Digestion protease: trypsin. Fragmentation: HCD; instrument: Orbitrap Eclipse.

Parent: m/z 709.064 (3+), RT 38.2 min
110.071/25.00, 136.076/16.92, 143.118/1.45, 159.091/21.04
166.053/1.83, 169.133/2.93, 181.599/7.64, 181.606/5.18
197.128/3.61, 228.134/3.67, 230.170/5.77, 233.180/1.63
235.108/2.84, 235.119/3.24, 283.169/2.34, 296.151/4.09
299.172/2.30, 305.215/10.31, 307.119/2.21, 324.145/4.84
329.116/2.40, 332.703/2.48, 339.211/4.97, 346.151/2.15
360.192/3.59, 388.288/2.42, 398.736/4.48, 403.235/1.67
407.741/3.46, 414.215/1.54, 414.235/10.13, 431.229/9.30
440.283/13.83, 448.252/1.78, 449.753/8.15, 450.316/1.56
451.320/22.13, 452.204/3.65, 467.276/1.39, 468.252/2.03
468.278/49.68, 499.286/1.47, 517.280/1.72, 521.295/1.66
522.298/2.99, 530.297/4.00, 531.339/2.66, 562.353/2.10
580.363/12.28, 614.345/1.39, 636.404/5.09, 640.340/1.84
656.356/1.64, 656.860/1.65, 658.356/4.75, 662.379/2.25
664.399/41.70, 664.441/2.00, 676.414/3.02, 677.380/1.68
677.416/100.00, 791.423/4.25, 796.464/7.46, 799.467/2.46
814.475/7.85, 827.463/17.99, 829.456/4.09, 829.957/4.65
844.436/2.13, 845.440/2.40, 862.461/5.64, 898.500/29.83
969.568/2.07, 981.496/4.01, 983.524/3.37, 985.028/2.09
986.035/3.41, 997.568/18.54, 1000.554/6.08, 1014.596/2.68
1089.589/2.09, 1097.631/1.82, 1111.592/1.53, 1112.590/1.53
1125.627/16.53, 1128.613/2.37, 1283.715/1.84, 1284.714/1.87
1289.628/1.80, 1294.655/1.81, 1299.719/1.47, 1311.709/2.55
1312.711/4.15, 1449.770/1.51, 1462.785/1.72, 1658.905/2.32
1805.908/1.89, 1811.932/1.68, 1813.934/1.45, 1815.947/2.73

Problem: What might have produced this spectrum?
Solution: (+304.21)-YPVYAVQWHPEK(+304.21)
Confidence: 99%

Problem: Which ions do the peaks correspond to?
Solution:
Imm-H 110.07
Imm-Y 136.08
Imm-W 159.09
int(PV-CO) 169.13
int(PV) 197.13
int(VQ) 228.13
int(YA) 235.11
int(HP) 235.12
int(WH-CO) 296.15
int(AVQ) 299.17
intact tag 305.22
int(WH) 324.15
y3²⁺ 339.21
int(PVY) 360.19
y4-H2O²⁺ 398.74
y4²⁺ 407.74
int(VQW) 414.22
int(PVYA) 431.23
a1 440.28
y1 451.32
int(QWH) 452.20
b1 468.28
int(PVYAV) 530.30
y2-H2O 562.35
y2 580.36
y7²⁺ 614.35
a3 636.40
int(PVYAVQ) 658.36
b3 664.40
y3 677.42
y4-H2O 796.46
a4 799.47
y4 814.48
b4 827.46
y11²⁺ 829.46
y11²⁺ isotope 829.96
b5 898.50
a6 969.57
y5-NH3 983.52
b6 997.57
y5 1000.55
a7 1097.63
y6-NH3 1111.59
y6-NH3 isotope 1112.59
b7 1125.63
y6 1128.61
a8 1283.72
a8 isotope 1284.71
b8 1311.71

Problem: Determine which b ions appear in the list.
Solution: b1, b3, b4, b5, b6, b7 and b8.

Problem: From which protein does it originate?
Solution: Gamma-glutamyl hydrolase (Ggh, Q9Z0L8), residues 235 to 246.

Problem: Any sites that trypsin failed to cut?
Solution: The peptide contains none.